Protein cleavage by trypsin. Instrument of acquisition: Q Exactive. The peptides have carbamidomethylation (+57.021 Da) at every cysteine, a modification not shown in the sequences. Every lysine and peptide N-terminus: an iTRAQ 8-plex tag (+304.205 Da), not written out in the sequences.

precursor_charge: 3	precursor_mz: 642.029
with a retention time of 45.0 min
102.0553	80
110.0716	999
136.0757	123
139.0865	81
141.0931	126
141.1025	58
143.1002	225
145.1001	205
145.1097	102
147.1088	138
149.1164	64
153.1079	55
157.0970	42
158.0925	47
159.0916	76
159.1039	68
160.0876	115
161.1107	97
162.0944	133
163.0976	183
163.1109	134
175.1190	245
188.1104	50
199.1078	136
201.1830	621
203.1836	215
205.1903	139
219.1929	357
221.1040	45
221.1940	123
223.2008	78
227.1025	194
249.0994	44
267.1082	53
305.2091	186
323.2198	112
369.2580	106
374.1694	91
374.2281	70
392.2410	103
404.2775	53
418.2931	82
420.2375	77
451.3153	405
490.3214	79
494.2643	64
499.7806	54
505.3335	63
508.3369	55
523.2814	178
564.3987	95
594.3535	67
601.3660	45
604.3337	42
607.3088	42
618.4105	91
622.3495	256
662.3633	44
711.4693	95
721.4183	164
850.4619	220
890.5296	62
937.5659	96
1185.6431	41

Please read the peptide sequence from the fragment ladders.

Precursor m/z 642.029, charge 3+, neutral mass 1923.065 Da.

y ladder, starting at 19.018 for water plus a proton, read from the C-terminus:
y1 451.3153: +432.2975 = K(+304.21)
y2 564.3987: +113.0834 = L/I
y3 711.4693: +147.0706 = F
y5 937.5659: +226.0966 = possibly E + P (order not shown)
From the final y ion to the whole peptide (MH+): 986.51 = a stretch of undetermined residues

The b-ion series, read from the N-terminus, with a start of 1.007 (one proton):
b1 392.2410: +391.2337 = S with the terminal +304.21
b2 523.2814: +131.0404 = M
b3 622.3495: +99.0681 = V
b4 721.4183: +99.0688 = V
b5 850.4619: +129.0436 = E

The complement of y 937.5659 lies 137.05 from b 850.4619: H

From these steps alone: SMVVEH{226.0966}FLK. Read L as L or I.

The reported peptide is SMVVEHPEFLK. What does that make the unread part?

Gap 226.0966 -> PE (226.095)
Whole peptide: calculated 1923.075 Da, measured 1923.065.

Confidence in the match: near certain
What each peak is: imm. H 110.0716; y1 451.3153; b3 622.3495; b5 850.4619; cleaved tag 305.2091; b2 523.2814; b4 721.4183; b1 392.2410; y5 937.5659; y2 564.3987; y3 711.4693; int. PEF 374.1694; imm. E 102.0553; a3 594.3535; b6²⁺ 494.2643; b3-H2O 604.3337; b8²⁺ 607.3088; y7-H2O 1185.6431